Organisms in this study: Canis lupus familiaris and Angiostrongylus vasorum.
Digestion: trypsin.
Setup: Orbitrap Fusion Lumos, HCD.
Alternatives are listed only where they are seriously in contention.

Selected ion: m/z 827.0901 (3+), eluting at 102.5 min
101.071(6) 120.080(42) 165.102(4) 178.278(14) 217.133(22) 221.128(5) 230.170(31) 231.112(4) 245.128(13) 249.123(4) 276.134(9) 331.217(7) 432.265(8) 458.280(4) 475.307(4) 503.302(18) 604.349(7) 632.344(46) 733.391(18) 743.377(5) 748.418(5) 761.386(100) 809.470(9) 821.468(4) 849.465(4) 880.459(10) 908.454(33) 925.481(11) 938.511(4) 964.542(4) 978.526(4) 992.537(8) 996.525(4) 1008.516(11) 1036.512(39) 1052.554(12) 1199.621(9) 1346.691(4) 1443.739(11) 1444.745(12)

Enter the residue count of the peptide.
Residues: 18.

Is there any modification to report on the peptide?
Reportable modification: yes; a TMT 6/10/11-plex tag on the N-terminus and a TMT 6/10/11-plex tag on K13.

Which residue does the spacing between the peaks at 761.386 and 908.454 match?
Gap: 147.068 | Match: phenylalanine (F) | Residue mass: 147.068

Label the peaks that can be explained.
101.071  Imm-Q
120.080  Imm-F
217.133  PF-28 internal
221.128  TF-28 internal
230.170  cleaved tag
231.112  TF-18 internal
245.128  PF internal
249.123  TF internal
276.134  FQ internal
331.217  b1
432.265  b2
475.307  a3
503.302  b3
604.349  a4
632.344  b4
733.391  a5
743.377  b5-18
748.418  FNEK(tmt) internal
761.386  b5
809.470  y6
880.459  a6
908.454  b6
938.511  y7
992.537  PFFNEK(tmt) internal
1008.516  a7
1036.512  b7
1052.554  y8
1199.621  y9
1346.691  y10
1443.739  y11
1444.745  y11 iso1

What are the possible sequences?
(tmt)-TTAEEFQPFFNEK(tmt)TFGAG
Probability: 0.99